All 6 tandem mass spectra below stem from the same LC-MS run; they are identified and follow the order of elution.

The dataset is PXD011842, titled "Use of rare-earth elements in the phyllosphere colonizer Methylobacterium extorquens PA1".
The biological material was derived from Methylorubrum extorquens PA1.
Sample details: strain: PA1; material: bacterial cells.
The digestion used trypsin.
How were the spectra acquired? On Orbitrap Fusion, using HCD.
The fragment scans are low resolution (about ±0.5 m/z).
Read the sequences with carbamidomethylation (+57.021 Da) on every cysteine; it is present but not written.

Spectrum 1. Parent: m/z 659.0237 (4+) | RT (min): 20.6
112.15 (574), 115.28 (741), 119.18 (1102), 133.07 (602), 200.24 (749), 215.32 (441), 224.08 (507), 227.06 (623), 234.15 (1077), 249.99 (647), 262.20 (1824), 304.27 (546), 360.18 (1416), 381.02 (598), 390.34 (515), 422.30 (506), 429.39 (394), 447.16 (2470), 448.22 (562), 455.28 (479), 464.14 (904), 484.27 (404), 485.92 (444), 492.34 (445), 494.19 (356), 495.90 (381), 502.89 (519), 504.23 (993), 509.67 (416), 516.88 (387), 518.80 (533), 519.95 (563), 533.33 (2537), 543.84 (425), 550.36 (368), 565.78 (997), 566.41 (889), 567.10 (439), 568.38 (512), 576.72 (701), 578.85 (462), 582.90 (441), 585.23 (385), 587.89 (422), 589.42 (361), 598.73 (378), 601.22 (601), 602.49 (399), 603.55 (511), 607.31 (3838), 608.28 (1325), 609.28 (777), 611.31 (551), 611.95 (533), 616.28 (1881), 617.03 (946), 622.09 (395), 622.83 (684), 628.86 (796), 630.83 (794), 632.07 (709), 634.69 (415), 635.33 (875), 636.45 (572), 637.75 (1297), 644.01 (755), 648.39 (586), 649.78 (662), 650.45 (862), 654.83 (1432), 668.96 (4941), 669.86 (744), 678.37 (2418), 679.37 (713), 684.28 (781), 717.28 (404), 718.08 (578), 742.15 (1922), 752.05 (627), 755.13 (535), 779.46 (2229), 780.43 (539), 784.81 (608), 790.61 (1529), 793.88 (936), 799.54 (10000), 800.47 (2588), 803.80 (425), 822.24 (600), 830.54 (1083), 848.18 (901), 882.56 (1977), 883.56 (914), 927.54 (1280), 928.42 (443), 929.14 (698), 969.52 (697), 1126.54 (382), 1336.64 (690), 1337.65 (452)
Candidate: TCPNCHGRGEVVDDPCTACSGAGR
Estimated probability: 99%
Labelled peaks: a2 234.15; b2 262.20; y4 360.18; y5 447.16; y5+i 448.22; b4-18 455.28; b14^3 533.33; b15^3 565.78; y6 607.31; y6+i 608.28; b5-17 or y18-18^3 616.28; precursor-18^4 654.83; y7 678.37; y7+i 679.37; b13^2 742.15; y8 779.46; y8+i 780.43; b14-18^2 790.61; b14^2 799.54; b15^2 848.18

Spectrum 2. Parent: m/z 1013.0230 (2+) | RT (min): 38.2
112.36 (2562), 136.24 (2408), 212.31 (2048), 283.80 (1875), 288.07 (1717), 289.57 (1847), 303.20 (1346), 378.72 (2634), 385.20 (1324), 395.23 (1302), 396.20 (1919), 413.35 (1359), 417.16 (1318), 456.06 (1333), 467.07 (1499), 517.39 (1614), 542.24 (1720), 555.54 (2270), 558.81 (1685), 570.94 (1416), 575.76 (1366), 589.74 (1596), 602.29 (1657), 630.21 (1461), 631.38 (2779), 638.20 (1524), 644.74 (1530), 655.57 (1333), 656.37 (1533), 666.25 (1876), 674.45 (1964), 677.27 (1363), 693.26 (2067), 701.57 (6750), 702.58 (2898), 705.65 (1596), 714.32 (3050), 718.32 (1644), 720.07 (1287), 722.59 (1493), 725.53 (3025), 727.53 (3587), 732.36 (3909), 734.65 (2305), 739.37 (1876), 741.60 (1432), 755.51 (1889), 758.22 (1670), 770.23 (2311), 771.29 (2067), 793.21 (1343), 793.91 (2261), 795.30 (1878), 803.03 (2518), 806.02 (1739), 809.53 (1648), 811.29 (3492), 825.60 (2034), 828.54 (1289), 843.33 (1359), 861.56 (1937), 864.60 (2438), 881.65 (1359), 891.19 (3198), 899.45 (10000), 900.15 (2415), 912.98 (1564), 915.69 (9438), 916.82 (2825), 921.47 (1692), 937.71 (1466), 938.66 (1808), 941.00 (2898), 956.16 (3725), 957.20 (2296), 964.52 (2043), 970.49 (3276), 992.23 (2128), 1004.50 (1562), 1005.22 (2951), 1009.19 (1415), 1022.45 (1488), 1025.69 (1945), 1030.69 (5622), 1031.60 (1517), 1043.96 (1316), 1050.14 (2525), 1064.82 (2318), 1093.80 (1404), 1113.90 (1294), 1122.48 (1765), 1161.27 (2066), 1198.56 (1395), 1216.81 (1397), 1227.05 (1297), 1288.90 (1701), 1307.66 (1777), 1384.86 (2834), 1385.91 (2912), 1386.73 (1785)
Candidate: DLPNSNPASVTTGPVQGSRK
Estimated probability: 98%
Labelled peaks: y2 303.20; y6-18 656.37; y6 674.45; b8 809.53; y8 828.54; y18^2 899.45; y10 1030.69; y10+i 1031.60; y12 1216.81; y14 1384.86; y14+i 1385.91

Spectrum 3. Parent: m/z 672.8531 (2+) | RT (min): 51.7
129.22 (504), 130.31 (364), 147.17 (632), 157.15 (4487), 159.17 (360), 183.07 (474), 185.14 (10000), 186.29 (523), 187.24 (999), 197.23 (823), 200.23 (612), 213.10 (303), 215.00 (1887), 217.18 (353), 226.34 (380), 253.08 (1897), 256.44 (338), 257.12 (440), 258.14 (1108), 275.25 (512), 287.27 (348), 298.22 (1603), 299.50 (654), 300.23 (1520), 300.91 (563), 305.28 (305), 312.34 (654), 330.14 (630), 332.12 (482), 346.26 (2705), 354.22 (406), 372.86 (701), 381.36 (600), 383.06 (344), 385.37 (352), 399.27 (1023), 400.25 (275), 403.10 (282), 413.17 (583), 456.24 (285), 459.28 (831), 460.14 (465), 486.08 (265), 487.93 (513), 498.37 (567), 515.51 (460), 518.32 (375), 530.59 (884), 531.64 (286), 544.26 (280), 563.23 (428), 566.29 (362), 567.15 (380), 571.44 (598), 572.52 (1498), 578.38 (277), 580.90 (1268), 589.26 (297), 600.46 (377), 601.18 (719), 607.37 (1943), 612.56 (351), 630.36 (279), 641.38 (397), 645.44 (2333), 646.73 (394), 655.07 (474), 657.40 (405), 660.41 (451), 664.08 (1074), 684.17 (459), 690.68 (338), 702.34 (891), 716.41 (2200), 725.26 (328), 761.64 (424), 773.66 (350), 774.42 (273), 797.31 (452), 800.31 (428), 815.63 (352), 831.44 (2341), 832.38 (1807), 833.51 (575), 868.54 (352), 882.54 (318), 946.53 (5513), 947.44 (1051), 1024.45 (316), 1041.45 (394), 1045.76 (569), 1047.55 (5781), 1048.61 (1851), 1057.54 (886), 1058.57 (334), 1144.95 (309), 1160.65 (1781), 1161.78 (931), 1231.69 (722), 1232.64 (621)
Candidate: IALTDDADAIAQK
Estimated probability: 99%
Labelled peaks: y1 147.17; a2 157.15; b2 185.14; y2-17 258.14; y2 275.25; b3 298.22; y3 346.26; b4-18 381.36; b4 399.27; b4+i 400.25; y4 459.28; y11^2 580.90; y12-18^2 607.37; y6 645.44; precursor-18^2 664.08; y7 716.41; b8-18 797.31; y8 831.44; y9 946.53; y9+i 947.44; y10 1047.55; y10+i 1048.61; y11 1160.65; y11+i 1161.78; y12 1231.69; y12+i 1232.64

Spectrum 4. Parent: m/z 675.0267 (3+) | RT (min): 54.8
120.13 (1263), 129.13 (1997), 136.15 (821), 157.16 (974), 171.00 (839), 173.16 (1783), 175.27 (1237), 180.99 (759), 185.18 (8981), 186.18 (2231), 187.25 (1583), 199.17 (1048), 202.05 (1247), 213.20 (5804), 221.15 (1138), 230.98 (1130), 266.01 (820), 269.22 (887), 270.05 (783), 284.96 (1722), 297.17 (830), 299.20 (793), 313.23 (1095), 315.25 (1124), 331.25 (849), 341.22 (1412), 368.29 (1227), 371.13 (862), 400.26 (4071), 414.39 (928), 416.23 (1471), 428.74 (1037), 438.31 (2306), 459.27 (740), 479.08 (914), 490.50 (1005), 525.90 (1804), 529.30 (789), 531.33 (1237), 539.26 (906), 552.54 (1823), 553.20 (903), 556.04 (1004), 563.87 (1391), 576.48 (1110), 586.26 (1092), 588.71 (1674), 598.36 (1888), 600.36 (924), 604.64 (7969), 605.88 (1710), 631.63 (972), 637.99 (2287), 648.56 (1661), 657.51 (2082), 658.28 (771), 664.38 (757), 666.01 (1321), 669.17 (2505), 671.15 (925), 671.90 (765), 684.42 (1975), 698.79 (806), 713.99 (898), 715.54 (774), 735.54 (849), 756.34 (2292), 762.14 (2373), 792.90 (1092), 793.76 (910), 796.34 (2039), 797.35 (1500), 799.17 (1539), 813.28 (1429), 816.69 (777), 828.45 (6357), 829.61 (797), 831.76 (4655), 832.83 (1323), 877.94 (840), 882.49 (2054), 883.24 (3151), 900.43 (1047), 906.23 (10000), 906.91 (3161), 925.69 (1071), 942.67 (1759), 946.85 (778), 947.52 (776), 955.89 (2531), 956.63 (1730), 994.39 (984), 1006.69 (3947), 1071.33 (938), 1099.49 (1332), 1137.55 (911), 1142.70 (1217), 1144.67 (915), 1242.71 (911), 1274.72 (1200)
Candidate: LVGVGEKVDALEEFHPQR
Estimated probability: 99%
Labelled peaks: imm(F) 120.13; y1-18 157.16; y1 175.27; a2 185.18; b2 213.20; y3 400.26; y9^2 563.87; y16^3 604.64; precursor-18^3 669.17; y11^2 671.15; y5 684.42; y6 813.28; y16^2 906.23; y17^2 955.89

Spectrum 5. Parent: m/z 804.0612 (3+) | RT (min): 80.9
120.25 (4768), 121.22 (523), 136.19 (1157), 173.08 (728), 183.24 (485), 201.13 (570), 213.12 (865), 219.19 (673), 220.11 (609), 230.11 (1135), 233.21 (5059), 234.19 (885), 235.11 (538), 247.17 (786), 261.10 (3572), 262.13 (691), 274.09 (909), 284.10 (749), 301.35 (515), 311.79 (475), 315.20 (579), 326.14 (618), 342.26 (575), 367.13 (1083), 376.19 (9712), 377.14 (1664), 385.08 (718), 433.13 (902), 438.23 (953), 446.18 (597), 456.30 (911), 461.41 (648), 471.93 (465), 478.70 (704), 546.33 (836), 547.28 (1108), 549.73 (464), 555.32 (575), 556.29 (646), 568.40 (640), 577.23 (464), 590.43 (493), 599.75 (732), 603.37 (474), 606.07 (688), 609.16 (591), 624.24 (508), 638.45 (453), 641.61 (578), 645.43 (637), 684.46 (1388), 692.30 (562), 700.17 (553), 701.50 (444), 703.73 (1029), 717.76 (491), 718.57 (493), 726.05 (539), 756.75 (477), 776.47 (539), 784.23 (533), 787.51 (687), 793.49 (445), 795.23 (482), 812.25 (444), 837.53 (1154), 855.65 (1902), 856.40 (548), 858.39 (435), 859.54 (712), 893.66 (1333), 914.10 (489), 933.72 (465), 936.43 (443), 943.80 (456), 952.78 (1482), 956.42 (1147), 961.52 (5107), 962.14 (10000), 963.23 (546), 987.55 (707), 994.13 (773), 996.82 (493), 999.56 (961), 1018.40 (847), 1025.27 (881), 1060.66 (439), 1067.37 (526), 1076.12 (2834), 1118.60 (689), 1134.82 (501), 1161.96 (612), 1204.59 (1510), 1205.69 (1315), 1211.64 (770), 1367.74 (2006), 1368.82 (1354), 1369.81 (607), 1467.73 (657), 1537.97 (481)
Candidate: FLDLPDATAVYSGHDYVLSNGR
Estimated probability: 99%
Labelled peaks: imm(F) 120.25; imm(Y) 136.19; a2 233.21; b2 261.10; y5^2 274.09; b3 376.19; b3+i 377.14; y4 433.13; y5 546.33; y15^3 547.28; b5-18 568.40; y6 645.43; y12^2 684.46; b6 701.50; y16^2 855.65; y18-18^2 or y18-17^2 952.78; y18^2 961.52; y19^2 1018.40; y9 1060.66; b21^2 1118.60; y11 1204.59; y11+i 1205.69; y12 1367.74; y12+i 1368.82

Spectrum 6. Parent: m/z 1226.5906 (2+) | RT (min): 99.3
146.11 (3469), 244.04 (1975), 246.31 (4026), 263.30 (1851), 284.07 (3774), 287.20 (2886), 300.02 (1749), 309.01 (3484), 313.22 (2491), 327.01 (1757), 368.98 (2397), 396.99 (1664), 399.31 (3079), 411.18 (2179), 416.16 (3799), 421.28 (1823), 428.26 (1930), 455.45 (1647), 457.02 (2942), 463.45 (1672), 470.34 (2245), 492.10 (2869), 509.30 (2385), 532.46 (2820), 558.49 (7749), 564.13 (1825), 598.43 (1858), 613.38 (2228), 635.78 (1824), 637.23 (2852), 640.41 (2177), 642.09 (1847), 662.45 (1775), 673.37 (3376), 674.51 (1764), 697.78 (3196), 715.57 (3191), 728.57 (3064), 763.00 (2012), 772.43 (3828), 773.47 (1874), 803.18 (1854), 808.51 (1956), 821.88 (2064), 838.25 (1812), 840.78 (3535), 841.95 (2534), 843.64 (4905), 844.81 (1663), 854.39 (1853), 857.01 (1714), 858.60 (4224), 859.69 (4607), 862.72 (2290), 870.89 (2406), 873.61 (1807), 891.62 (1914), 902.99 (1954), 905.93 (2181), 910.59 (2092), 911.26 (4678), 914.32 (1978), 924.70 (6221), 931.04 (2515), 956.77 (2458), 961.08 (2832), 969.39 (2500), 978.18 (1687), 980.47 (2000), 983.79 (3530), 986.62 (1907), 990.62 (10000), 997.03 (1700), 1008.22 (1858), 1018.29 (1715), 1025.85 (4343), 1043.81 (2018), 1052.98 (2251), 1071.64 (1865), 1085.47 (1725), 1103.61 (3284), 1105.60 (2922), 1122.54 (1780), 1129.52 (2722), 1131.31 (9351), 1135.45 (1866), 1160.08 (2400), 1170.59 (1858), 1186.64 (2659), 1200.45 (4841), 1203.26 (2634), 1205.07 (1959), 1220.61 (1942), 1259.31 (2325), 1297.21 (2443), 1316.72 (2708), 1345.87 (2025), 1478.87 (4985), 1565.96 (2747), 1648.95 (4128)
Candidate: MNADAETASTDELLFAVDAAGIAR
Estimated probability: 99%
Labelled peaks: y2 or b2 246.31; y4 416.16; y5-17 470.34; y6 558.49; y7 673.37; y7+i 674.51; y8 772.43; y8+i 773.47; y9 843.64; y9+i 844.81; b9 891.62; y18^2 911.26; y10 990.62; y11 1103.61; y13 1345.87; y16 1648.95